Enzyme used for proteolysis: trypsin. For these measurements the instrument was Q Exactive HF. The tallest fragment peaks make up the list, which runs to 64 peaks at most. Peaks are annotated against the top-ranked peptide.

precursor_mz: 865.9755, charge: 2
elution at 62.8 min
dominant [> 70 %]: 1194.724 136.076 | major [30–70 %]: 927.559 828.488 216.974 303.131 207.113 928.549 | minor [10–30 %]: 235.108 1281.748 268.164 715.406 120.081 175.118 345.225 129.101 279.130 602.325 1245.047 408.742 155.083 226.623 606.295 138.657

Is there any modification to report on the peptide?
No, there is none to report.

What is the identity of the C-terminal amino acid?
R, that is, arginine.

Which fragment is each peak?
mz,ion
1194.724,y11
136.076,imm. Y
927.559,y8
828.488,y7
303.131,internal-TNS
207.113,a2
235.108,b2
1281.748,y12
268.164,internal-PGI
715.406,y6
175.118,y1
345.225,y3
602.325,y5

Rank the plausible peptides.
YATNSPGIVLLQEVAR, probability 0.99

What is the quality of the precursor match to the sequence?
Theoretical m/z 865.9754; mass error +0.1 ppm.

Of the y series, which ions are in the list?
y1, y3, y5, y6, y7, y8, y11 and y12.

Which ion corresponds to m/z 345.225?
m/z 345.225 = y3; the last 3 residues (VAR), charge 1+.